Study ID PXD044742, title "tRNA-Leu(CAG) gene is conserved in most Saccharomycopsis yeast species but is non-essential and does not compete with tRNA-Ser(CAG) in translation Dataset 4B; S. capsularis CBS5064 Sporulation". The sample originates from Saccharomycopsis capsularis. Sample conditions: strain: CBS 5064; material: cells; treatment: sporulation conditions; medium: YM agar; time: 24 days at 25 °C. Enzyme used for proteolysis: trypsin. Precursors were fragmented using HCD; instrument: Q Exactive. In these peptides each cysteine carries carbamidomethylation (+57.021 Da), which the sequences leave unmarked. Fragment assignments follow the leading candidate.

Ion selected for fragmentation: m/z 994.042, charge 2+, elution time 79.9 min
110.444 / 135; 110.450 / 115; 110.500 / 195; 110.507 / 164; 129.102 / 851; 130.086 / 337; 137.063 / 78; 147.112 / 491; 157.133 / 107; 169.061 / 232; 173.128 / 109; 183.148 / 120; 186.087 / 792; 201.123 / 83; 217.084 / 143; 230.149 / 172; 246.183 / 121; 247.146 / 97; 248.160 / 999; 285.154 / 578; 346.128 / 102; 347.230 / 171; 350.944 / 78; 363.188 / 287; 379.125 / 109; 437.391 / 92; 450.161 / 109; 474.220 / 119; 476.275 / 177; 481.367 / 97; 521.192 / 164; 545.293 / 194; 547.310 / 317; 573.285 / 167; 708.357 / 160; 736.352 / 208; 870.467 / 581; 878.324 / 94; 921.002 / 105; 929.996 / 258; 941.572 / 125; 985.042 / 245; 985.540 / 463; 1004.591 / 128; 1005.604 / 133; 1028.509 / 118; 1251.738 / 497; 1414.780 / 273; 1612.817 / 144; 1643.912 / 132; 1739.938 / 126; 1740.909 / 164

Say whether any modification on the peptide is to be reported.
No modifications to list.

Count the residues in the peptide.
Residues: 18.

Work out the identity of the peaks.
147.112 = y1+ +K | 248.160 = y2+ +T | 363.188 = y3+ +D | 476.275 = y4+ +L | 547.310 = y5+ +A | 941.572 = y9+ | 1251.738 = y12+ +PGR | 1414.780 = y13+ +Y | 929.996 = y17++ | 474.220 = b4+ | 573.285 = b5+ +V | 736.352 = b6+ +Y | 1739.938 = b16+ | 870.467 = b16++ | 921.002 = b17++ +T | 129.102 = y1-H2O+ | 130.086 = y1-NH3+ | 230.149 = y2-H2O+ | 1028.509 = b9-H2O+ | 545.293 = a5+ | 708.357 = a6+ | 985.042 = prec-H2O++ | 985.540 = prec-NH3++ | 217.084 = int. SE

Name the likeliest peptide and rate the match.
#1 KSEEVYPGRPLAIALDTK - 99%